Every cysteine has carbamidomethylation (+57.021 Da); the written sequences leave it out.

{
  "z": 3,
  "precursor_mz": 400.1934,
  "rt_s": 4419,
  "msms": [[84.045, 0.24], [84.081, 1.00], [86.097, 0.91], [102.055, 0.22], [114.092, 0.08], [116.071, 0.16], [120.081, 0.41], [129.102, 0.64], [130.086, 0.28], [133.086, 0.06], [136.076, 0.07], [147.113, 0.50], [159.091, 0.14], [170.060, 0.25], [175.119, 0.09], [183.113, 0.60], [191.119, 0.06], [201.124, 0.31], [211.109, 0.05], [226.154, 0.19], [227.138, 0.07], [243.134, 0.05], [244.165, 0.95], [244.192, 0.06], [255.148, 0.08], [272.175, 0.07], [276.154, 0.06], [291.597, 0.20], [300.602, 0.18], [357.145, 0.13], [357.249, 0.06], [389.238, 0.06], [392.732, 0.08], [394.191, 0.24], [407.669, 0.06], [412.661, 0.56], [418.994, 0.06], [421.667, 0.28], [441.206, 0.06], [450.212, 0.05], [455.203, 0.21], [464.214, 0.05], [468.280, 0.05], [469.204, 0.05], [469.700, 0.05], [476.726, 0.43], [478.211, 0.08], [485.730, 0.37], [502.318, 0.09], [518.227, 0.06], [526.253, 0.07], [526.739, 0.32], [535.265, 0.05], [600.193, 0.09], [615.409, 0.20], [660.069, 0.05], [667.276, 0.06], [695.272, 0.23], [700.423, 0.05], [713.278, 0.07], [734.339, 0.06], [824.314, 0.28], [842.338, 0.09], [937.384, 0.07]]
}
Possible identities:
#1 EVAFDLEIPK + a calcium ion in place of two protons (+37.947 Da) (site open): highly likely
Protein: Inter-alpha-trypsin inhibitor heavy chain H1 (ITIH1, P19827)
Position in protein: 84-93
Precursor neutral mass: 1197.558 Da
Peak annotations: 84.081 (immonium K-NH3), 244.165 (y2), 86.097 (immonium L/I), 129.102 (y1-H2O), 147.113 (y1), 476.726 (y8-H2O++), 120.081 (immonium F), 485.730 (y8++), 201.124 (a2), 130.086 (y1-NH3), 824.314 (b7-H2O), 84.045 (immonium E-H2O), 394.191 (precursor-H2O+++), 695.272 (b6-H2O), 102.055 (a1), 226.154 (y2-H2O), 600.193 (b5), 937.384 (b8-H2O), 713.278 (b6), 526.253 (y9-H2O++), 227.138 (y2-NH3), 357.249 (y3), 734.339 (y6-H2O), 441.206 (y7-H2O++), 535.265 (y9++), 211.109 (b2-H2O), 243.134 (LE internal), 468.280 (y4-H2O), 450.212 (y7++)

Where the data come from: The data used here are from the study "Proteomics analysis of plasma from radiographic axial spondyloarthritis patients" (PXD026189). Source species: Homo sapiens. Plasma depleted of six abundant proteins (Hu6 affinity cartridge), short SDS-PAGE migration, single band excised, trypsin digestion, label-free LC-MS/MS on Q Exactive HF. The sample: material: depleted plasma; treatment: adalimumab; clinical group: axial spondyloarthritis, non-responder. The sample was digested using trypsin. Data were collected on Q Exactive HF.